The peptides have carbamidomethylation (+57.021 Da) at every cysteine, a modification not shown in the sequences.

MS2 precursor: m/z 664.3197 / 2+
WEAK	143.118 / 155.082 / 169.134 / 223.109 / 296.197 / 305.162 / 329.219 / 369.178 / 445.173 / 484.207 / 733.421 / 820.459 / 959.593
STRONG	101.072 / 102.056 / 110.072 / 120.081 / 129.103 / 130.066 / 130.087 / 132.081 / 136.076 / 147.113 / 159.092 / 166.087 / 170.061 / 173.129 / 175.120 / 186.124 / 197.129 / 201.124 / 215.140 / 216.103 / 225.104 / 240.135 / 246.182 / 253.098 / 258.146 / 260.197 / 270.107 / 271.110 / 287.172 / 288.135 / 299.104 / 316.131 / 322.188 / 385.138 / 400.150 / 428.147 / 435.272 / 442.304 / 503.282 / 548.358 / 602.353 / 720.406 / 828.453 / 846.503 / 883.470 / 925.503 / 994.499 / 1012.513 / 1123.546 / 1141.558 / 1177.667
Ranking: {"WEEYGDLLFR": 0.99}
Mods: none | Mass error: +0.3 ppm | Cleavages seen: 8 of 9 | Organism: Streptomyces rimosus | Neutral mass: 1326.625 Da | Residues whose order the peaks leave open: G5-D6
Peak labels: 175.120: y1, 322.188: y2, 435.272: y3, 548.358: y4, 720.406: y6, 883.470: y7, 1012.513: y8, 1141.558: y9, 316.131: b2, 445.173: b3, 305.162: y2-NH3, 994.499: y8-H2O, 1123.546: y9-H2O, 288.135: a2, 102.056: imm. E, 120.081: imm. F, 136.076: imm. Y, 159.092: imm. W

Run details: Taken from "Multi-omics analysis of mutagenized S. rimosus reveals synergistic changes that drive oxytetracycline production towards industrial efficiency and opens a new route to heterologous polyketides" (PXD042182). The biological source of the sample is Streptomyces rimosus subsp. rimosus. Conditions of this sample: material: cells. Enzyme: trypsin. Instrument = Q Exactive HF. Fragment peaks have been charge-reduced to 1+ wherever their charge could be determined.